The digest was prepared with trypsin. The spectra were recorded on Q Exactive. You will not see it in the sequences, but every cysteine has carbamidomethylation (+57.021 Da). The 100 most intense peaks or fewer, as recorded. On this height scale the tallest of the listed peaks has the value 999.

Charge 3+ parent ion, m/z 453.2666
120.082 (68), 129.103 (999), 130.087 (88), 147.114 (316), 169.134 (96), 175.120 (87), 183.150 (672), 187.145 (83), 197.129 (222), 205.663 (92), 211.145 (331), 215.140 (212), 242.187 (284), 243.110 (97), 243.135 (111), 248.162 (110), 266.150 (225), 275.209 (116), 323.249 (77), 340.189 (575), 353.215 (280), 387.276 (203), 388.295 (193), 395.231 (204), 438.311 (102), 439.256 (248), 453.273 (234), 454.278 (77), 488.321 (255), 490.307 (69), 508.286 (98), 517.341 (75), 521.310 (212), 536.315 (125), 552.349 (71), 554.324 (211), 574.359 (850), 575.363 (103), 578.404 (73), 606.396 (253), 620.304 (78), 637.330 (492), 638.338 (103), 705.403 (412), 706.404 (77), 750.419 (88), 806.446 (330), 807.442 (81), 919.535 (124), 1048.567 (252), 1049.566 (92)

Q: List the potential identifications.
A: VPIEITMGELKK
Reliability: 0.99
Close rivals: n/a

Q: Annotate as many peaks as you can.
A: y1 at 147.114 | y2 at 275.209 | y3 at 388.295 | y4 at 517.341 | y5 at 574.359 | y6 at 705.403 | y7 at 806.446 | y8 at 919.535 | y9 at 1048.567 | b2 at 197.129 | b4 at 439.256 | b5 at 552.349 | y1-H2O at 129.103 | y1-NH3 at 130.087 | a2 at 169.134 | int. PIE at 340.189 | int. PIEI at 453.273 | int. PIEIT at 554.324 | int. PIEI M+1 at 454.278 | y5 M+1 at 575.363 | y6 M+1 at 706.404 | y7 M+1 at 807.442 | y9 M+1 at 1049.566

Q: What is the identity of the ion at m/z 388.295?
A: The peak at m/z 388.295 is assigned to y3, which represents the last 3 residues (LKK), charge 1+.

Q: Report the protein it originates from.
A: Probable aldo-keto reductase 3 (At1g60690, O22707), residues 136 to 147 (not unique: other genes encoding it, 4).